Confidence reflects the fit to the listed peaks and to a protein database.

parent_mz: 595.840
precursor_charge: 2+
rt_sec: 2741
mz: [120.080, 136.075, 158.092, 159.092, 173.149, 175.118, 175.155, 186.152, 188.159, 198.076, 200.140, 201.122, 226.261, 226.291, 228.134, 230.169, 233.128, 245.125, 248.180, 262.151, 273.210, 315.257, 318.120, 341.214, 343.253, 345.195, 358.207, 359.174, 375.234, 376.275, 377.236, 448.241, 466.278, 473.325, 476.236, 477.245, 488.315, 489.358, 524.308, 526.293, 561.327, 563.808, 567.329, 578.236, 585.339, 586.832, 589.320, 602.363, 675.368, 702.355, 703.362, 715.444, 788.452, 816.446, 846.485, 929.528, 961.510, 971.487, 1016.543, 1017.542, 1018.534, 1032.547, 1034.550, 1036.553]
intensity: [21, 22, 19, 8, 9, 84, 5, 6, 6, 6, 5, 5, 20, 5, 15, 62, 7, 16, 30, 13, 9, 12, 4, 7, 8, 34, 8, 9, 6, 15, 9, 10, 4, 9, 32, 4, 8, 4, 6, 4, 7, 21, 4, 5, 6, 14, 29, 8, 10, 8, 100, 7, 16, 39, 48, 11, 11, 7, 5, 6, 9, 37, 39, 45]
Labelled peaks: y1-NH3 at 158.092, y1 at 175.118, int. IN-CO at 200.140, int. IS at 201.122, int. IN at 228.134, whole tag at 230.169, y2-NH3 at 245.125, y2 at 262.151, int. INI at 341.214, b1 at 345.195, y3-NH3 at 358.207, int. MIN at 359.174, y3 at 375.234, a2 at 448.241, b2 at 476.236, y4 at 488.315, a3 at 561.327, y5-NH3 at 585.339, parent-H2O++ at 586.832, b3 at 589.320, y5 at 602.363, a4 at 675.368, b4 at 703.362, y6 at 715.444, a5 at 788.452, b5 at 816.446, y7 at 846.485, b6 at 929.528
First choice: [+229.1629]-N[+0.9840]MINIISR - 99%
PTMs: a TMT 6/10/11-plex tag on the N-terminus and deamidation on N1; Intensity explained: 59%; Backbone bonds with an ion: 7 of 7; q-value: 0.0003; Protein: Arginine--tRNA ligase, cytoplasmic (RARS1, P54136); Organism: Homo sapiens; Precursor neutral mass: 1189.665 Da; Order not fixed by the main ion series: none

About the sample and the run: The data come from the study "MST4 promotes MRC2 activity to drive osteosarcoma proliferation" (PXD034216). Organism(s): Homo sapiens. Recorded for this sample: strain: SaOS-2; material: osteosarcoma cells; tmt mix: MST4 overexpression and empty vector control, three replicates each. Proteolysis: trypsin. Fragment spectra were generated by HCD and measured on Orbitrap Fusion.